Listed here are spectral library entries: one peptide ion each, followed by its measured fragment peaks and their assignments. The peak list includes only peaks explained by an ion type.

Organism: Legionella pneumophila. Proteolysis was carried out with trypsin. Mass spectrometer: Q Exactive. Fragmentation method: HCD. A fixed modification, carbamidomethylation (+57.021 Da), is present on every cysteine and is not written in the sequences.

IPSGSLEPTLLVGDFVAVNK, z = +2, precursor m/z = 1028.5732
-----
#1 (120.081, 18) (imm(F))
#2 (129.102, 12) (y1-H2O)
#3 (183.149, 15) (a2)
#4 (201.123, 9) (internal SL)
#5 (211.144, 12) (b2)
#6 (224.103, 9) (internal PSG-H2O)
#7 (242.114, 9) (internal PSG)
#8 (244.129, 9) (y2-NH3)
#9 (261.156, 44) (y2)
#10 (329.146, 16) (internal PSGS)
#11 (360.224, 20) (y3)
#12 (414.235, 12) (y4-NH3)
#13 (424.219, 22) (b5-H2O)
#14 (431.261, 33) (y4)
#15 (442.230, 30) (b5)
#16 (527.319, 15) (a6)
#17 (530.330, 11) (y5)
#18 (537.303, 11) (b6-H2O)
#19 (555.315, 18) (b6)
#20 (571.273, 65) (internal PSGSLE)
#21 (656.362, 17) (a7)
#22 (666.347, 13) (b7-H2O)
#23 (677.399, 20) (y6)
#24 (684.357, 64) (b7)
#25 (849.447, 33) (y8)
#26 (948.516, 22) (y9)
#27 (972.029, 10) (y19 2+)
#28 (972.530, 15) (y19 2+ isotope)
#29 (995.542, 19) (b10)
#30 (1061.599, 20) (y10)
#31 (1108.627, 17) (b11)
#32 (1207.694, 9) (b12)
#33 (1372.784, 100) (y13)
#34 (1379.741, 9) (b14)
#35 (1501.828, 16) (y14)
-----
Assignment confidence: almost certain, 99%

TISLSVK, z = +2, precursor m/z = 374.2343
-----
#1 (129.102, 8) (y1-H2O)
#2 (130.086, 2) (y1-NH3)
#3 (147.113, 10) (y1)
#4 (173.128, 4) (internal IS-CO)
#5 (187.144, 100) (a2)
#6 (197.129, 2) (b2-H2O)
#7 (201.123, 5) (internal IS)
#8 (215.139, 13) (b2)
#9 (246.181, 6) (y2)
#10 (270.145, 11) (internal SLS-H2O)
#11 (288.155, 8) (internal SLS)
#12 (333.213, 9) (y3)
#13 (446.297, 2) (y4)
#14 (533.330, 54) (y5)
#15 (646.414, 2) (y6)
-----
Assignment confidence: almost certain, 99%

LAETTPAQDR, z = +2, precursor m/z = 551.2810
-----
#1 (102.055, 10) (imm(E))
#2 (157.134, 39) (a2)
#3 (173.092, 3) (internal AE-CO)
#4 (175.119, 15) (y1)
#5 (185.092, 10) (internal TT-H2O)
#6 (185.129, 48) (b2)
#7 (201.087, 8) (internal AE)
#8 (203.103, 4) (internal TT)
#9 (213.087, 6) (internal ET-H2O)
#10 (231.098, 4) (internal ET)
#11 (284.124, 5) (internal AET-H2O)
#12 (286.176, 4) (a3)
#13 (290.146, 3) (y2)
#14 (293.651, 9) (y5 2+)
#15 (302.135, 4) (internal AET)
#16 (314.171, 10) (b3)
#17 (344.175, 3) (y6 2+)
#18 (397.208, 3) (b4-H2O)
#19 (418.205, 4) (y3)
#20 (489.242, 5) (y4)
#21 (498.257, 5) (b5-H2O)
#22 (569.268, 5) (y5-NH3)
#23 (586.295, 100) (y5)
#24 (687.343, 23) (y6)
#25 (788.390, 41) (y7)
#26 (899.423, 9) (y8-H2O)
#27 (917.433, 35) (y8)
#28 (988.471, 14) (y9)
-----
Assignment confidence: almost certain, 99%